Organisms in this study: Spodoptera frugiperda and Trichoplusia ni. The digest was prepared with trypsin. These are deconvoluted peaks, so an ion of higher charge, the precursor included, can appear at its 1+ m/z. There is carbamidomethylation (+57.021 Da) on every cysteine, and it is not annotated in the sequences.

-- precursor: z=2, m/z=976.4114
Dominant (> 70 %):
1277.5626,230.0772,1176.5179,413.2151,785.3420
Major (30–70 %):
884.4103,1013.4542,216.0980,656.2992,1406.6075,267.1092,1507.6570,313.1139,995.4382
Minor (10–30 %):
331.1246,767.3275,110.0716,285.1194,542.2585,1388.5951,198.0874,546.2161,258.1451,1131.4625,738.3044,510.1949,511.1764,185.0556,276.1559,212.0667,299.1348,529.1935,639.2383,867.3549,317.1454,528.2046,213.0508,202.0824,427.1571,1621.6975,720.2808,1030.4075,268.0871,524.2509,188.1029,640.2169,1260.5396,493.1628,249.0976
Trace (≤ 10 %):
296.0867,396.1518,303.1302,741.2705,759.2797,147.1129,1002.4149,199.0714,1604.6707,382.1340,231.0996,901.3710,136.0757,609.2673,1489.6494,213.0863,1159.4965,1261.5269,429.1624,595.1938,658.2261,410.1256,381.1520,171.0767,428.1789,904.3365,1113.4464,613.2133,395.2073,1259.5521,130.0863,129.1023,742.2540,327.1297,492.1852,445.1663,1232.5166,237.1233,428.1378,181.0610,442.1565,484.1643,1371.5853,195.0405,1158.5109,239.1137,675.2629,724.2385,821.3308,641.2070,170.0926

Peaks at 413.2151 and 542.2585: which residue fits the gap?
The residue matching the gap of 129.0434 is glutamate (E), residue mass 129.0426.

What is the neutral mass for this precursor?
1950.808 Da; that is (m/z − 1.00728) times 2.

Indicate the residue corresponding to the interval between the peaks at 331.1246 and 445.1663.
Here the gap is 114.0417, a match for asparagine (N) with its residue mass of 114.0429.

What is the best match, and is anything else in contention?
DNTNTETYEVENEHEK, 99%

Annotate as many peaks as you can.
110.0716 = immonium H, 129.1023 = y1-H2O+, 130.0863 = y1-NH3+, 136.0757 = immonium Y, 147.1129 = y1+, 188.1029 = internal NT-CO, 198.0874 = internal NT-H2O, 202.0824 = a2+, 212.0667 = b2-H2O+, 213.0508 = b2-NH3+, 213.0863 = internal TE-H2O, 216.0980 = internal NT, 230.0772 = b2+, 231.0996 = internal TE, 239.1137 = internal EH-CO, 249.0976 = internal EH-H2O, 258.1451 = y2-H2O+, 267.1092 = internal EH, 276.1559 = y2+, 299.1348 = internal TNT-H2O, 303.1302 = a3+, 313.1139 = b3-H2O+, 317.1454 = internal TNT, 331.1246 = b3+, 381.1520 = internal NEH, 395.2073 = y3-H2O+, 396.1518 = internal EHE, 413.2151 = y3+, 427.1571 = b4-H2O+, 428.1378 = b4-NH3+, 445.1663 = b4+, 510.1949 = internal ENEH, 524.2509 = y4-H2O+, 528.2046 = b5-H2O+, 529.1935 = b5-NH3+, 542.2585 = y4+, 546.2161 = b5+, 656.2992 = y5+, 658.2261 = b6-NH3+, 675.2629 = b6+, 759.2797 = b7-NH3+, 767.3275 = y6-H2O+, 785.3420 = y6+, 884.4103 = y7+, 995.4382 = y8-H2O+, 1013.4542 = y8+, 1158.5109 = y9-H2O+, 1159.4965 = y9-NH3+, 1176.5179 = y9+, 1259.5521 = y10-H2O+, 1260.5396 = y10-NH3+, 1277.5626 = y10+, 1388.5951 = y11-H2O+, 1406.6075 = y11+, 1489.6494 = y12-H2O+, 1507.6570 = y12+, 1604.6707 = y13-NH3+, 1621.6975 = y13+

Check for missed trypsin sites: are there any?
None present.

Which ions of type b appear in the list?
b2, b3, b4, b5 and b6.